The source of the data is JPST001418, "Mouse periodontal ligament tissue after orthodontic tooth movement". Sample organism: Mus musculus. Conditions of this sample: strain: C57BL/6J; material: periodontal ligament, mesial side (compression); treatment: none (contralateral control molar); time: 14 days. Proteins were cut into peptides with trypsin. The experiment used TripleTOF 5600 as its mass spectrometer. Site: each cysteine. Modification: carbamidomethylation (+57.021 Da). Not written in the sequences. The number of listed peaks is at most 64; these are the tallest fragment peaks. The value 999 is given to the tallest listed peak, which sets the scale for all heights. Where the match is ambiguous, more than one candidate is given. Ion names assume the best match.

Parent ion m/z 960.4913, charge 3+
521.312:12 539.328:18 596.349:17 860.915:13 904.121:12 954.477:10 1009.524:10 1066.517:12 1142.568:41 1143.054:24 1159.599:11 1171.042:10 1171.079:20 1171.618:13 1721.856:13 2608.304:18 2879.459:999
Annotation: {"1009.524": "y11", "860.915": "y19(2+)", "1142.568": "y26(2+)", "1171.079": "y27(2+)", "2608.304": "y30", "539.328": "b6", "596.349": "b7", "521.312": "b6-18", "954.477": "prec-18(3+)", "2879.459": "prec"}
Ranked matches:
  GLTGPIGPP(ox)GPAGAPGDKGEAGPSGPP(ox)GPTGAR 0.25
  another sequence or form 0.75
Observed mass: 2878.452 Da